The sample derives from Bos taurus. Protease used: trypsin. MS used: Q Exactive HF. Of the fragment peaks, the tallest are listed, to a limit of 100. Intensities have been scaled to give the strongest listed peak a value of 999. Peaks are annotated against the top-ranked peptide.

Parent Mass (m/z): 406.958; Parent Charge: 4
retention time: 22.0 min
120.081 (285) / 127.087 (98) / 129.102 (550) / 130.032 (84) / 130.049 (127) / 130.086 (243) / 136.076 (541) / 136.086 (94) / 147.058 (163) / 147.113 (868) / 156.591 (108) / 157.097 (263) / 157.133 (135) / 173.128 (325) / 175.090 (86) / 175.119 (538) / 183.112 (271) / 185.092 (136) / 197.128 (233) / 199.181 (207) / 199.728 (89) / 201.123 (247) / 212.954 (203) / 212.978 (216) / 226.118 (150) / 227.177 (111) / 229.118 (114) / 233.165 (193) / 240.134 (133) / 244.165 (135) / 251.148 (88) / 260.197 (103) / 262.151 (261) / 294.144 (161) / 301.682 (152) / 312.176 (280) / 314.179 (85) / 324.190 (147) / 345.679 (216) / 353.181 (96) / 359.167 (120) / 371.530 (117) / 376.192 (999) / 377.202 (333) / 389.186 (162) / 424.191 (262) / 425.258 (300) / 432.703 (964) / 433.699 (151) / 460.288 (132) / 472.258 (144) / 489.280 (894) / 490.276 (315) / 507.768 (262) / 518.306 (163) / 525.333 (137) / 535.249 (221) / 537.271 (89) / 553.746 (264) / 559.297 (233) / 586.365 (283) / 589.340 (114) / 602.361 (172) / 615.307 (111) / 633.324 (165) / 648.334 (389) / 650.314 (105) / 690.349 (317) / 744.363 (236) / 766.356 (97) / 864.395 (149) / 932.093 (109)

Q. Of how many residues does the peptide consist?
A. The peptide is 13 residues long.

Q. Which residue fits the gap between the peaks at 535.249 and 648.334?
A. Subtraction gives 113.085, which matches the residue mass of leucine or isoleucine (L/I) (113.084).

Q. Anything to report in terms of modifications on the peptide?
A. Yes, the following: propionamide on C7.

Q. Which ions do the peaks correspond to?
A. 432.703 = y7++, 147.113 = y1+, 129.102 = y1-H2O+, 136.076 = immonium Y, 648.334 = b5+, 690.349 = y6+, 424.191 = y7-NH3++, 130.086 = y1-NH3+, 535.249 = b4+, 345.679 = y6++, 633.324 = y5+, 518.306 = y4+, 389.186 = b3-NH3+, 226.118 = b2-NH3+, 864.395 = y7+, 537.271 = y9-NH3++

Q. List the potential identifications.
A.
* KNYELLC(pam)GDNTRK (99%)

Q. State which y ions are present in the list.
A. y1, y4, y5, y6 and y7.

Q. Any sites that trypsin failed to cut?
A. The peptide has 2, after K1 and R12.

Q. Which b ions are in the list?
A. b4 and b5.